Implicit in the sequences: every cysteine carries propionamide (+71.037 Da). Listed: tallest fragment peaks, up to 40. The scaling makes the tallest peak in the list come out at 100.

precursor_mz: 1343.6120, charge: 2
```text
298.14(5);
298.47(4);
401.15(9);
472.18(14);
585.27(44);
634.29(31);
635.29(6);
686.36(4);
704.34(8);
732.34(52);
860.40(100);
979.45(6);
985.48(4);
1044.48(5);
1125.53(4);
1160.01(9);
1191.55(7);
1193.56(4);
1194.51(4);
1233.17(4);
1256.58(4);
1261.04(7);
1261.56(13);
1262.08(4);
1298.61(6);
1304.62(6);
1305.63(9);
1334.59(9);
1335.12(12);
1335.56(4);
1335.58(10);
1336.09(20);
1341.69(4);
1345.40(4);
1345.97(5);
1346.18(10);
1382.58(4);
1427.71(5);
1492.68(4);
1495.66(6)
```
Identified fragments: 634.29 is y5, 1194.51 is y10, 1382.58 is y12 +GM, 1495.66 is y13 +L, 1256.58 is y22²⁺, 401.15 is b3 +CPE, 472.18 is b4 +A, 585.27 is b5 +L, 732.34 is b6 +F, 860.40 is b7 +Q, 1044.48 is b9 +PS, 1191.55 is b10 +F, 1304.62 is b11 +L, 1492.68 is b13 +GM, 1160.01 is b20²⁺, 1261.04 is b22²⁺ +TT, 704.34 is a6, 1334.59 is precursor-H2O²⁺, 1335.12 is precursor-NH3²⁺, 686.36 is internal PEALFQ
Ranking:
#1 CPEALFQPSFLGMESCGIHETTF (confidence 99%)
Modified residues: only the fixed ones
Calculated monoisotopic mass: 2685.1913 Da
Precursor mass error: +6.7 ppm
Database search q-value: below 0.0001
Specificity: one end was not made by the enzyme
Residues whose order the peaks leave open: P2-E3, P8-S9, G12-M13, E14-I18, H19-E20

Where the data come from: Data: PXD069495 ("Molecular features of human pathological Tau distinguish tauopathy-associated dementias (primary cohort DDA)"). Sampled organism(s): Homo sapiens. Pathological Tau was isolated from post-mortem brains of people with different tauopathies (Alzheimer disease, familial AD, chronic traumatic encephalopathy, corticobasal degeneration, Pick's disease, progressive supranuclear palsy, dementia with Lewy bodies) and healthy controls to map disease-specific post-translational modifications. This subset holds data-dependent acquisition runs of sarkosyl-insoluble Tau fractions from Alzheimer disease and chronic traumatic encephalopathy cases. The sample: material: cerebral cortex; clinical group: chronic traumatic encephalopathy; extract: sarkosyl-insoluble fraction. Proteolysis was carried out with trypsin. For these measurements the instrument was timsTOF Pro.